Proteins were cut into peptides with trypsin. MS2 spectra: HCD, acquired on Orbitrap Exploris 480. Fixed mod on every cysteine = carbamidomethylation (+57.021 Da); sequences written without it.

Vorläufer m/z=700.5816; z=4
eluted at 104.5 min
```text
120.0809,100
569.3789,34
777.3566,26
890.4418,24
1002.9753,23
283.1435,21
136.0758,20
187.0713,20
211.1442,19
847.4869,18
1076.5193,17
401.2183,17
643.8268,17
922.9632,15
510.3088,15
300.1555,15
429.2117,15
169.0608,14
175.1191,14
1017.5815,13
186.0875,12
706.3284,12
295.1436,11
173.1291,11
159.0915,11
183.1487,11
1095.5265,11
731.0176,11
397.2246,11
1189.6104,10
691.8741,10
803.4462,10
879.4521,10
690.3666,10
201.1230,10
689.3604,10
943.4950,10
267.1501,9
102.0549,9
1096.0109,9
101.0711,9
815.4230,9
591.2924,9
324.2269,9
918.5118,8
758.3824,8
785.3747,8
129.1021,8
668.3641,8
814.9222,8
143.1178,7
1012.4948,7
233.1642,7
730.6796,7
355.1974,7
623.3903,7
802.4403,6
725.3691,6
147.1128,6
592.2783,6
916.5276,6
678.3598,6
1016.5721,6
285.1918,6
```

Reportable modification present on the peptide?
No, nothing to report.

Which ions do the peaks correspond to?
y1 +R: 175.1191
y5: 569.3789
y5^2: 285.1918
y7 +FM: 847.4869
y12^2: 678.3598
y13^2 +C: 758.3824
y14^2 +L: 814.9222
y15^2 +E: 879.4521
y16^2 +S: 922.9632
y17^2 +C: 1002.9753
y19^2 +GQ: 1095.5265
y19^3: 730.6796
b2 +EG: 187.0713
b3 +L: 300.1555
b2-H2O: 169.0608
b4-H2O: 429.2117
b5-H2O: 592.2783
b7-H2O: 777.3566
a1: 102.0549
int. GQ: 186.0875
imm. Q: 101.0711
imm. F: 120.0809
imm. Y: 136.0758
y19^3 13C: 731.0176
y14^2 13C: 815.4230

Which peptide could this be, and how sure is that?
EGLFYGQCSELCGKDHAFMPIAIR (very high, 99%)
Likely co-fragmented peptide: IPLWLADTPM[+15.9949]AR [z=2] - b2 211.1442, b3 324.2269, b4 510.3088, y5 591.2924, b5 623.3903, y8 890.4418, y9 1076.5193, y10 1189.6104